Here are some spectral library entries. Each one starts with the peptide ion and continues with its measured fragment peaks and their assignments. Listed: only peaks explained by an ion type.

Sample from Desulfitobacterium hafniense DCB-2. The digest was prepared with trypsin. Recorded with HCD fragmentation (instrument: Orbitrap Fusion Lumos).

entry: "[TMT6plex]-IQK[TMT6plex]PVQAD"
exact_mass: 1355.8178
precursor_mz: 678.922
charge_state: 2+
mass_to_charge: [230.172, 315.132, 315.262, 325.189, 343.257, 463.319, 471.316, 512.854, 529.265, 576.883, 612.402, 670.408, 682.450, 800.582, 828.577, 886.526, 997.559, 1014.585]
i: [100, 8, 23, 9, 28, 6, 31, 29, 9, 44, 12, 12, 6, 6, 10, 14, 12, 11]
ion: ["intact tag", "y3-H2O", "a1", "int PVQ", "b1", "b4(2+)", "b2", "b5(2+)", "y5", "b6(2+)", "b7(2+)", "p-NH3(2+)", "int QK[TMT6plex]PV", "a3", "b3", "y6", "y7-NH3", "y7"]
Probability: 99%

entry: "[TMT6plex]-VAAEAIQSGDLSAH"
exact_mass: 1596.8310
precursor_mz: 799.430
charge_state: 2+
mass_to_charge: [110.072, 156.078, 201.125, 209.105, 227.116, 230.172, 242.152, 260.090, 272.126, 301.246, 314.148, 329.241, 343.164, 372.284, 388.149, 400.279, 427.233, 443.322, 471.317, 572.365, 600.360, 643.403, 671.398, 686.315, 756.487, 784.482, 884.547, 912.541, 999.574, 1056.596, 1154.597, 1171.623, 1284.707, 1353.729, 1371.739]
i: [40, 97, 3, 9, 24, 28, 4, 5, 5, 15, 12, 20, 5, 4, 5, 20, 6, 4, 19, 9, 62, 8, 100, 3, 7, 48, 3, 20, 5, 3, 3, 33, 4, 4, 4]
ion: ["imm. H", "y1", "int LS", "y2-H2O", "y2", "intact tag", "int IQ", "int SGD", "int AAE", "a1", "y3", "b1", "int AAEA", "a2", "int QSGD", "b2", "y4", "a3", "b3", "a4", "b4", "a5", "b5", "y7", "a6", "b6", "a7", "b7", "b8", "b9", "b10-NH3", "b10", "b11", "b12-H2O", "b12"]
Probability: 99%